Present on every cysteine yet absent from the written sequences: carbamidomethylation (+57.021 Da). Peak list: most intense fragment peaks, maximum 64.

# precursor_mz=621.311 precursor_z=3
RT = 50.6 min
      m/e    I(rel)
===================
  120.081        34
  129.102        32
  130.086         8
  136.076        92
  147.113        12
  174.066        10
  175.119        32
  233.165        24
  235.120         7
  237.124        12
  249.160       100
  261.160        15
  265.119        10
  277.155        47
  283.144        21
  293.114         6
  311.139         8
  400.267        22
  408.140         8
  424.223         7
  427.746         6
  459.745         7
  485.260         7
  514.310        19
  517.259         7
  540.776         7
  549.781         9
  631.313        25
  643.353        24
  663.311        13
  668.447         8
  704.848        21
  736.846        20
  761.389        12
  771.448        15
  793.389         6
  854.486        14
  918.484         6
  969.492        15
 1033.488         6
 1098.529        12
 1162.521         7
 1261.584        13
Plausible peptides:
  LYLFYEDM[Oxidation]KENPKR | 0.99
Mods: oxidation on M8
Molecular formula: C85H128N20O25S
Theoretical neutral mass: 1860.9080 Da
Explained intensity: 80%
Cleavages seen: 10 of 13
Residues whose order the peaks leave open: L1-Y2, Y5-E6, P12-K13
Identified fragments:
- F immonium, 120.081
- Y immonium, 136.076
- y1+, 175.119
- internal LF-CO, 233.165
- a2+, 249.160
- internal LF, 261.160
- internal YE-CO, 265.119
- b2+, 277.155
- internal FY-CO, 283.144
- internal YE, 293.114
- internal FY, 311.139
- y3+, 400.267
- internal YED, 408.140
- internal YLF, 424.223
- y7-CH4SO++, 427.746
- y7++, 459.745
- y8-CH4SO++, 485.260
- y4+, 514.310
- y8++, 517.259
- y10-CH4SO++, 631.313
- y5+, 643.353
- y10++, 663.311
- y11-CH4SO++, 704.848
- y11++, 736.846
- y12-CH4SO++, 761.389
- y6+, 771.448
- y12++, 793.389
- y7-CH4SO+, 854.486
- y7+, 918.484

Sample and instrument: Organism(s): Homo sapiens. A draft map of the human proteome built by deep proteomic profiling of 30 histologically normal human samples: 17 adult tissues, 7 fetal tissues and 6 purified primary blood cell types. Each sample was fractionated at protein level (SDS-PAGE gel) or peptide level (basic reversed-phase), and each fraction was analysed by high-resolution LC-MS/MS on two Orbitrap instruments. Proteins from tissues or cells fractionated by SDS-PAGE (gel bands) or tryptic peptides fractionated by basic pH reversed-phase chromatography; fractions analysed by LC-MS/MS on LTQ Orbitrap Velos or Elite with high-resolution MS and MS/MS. Sample details: clinical group: histologically normal; time: fetal; material: liver; extract: basic reversed-phase peptide fractionation; method: basic reversed-phase fractionation, LTQ Orbitrap Elite; fraction: 19. Tandem mass spectra were obtained by HCD.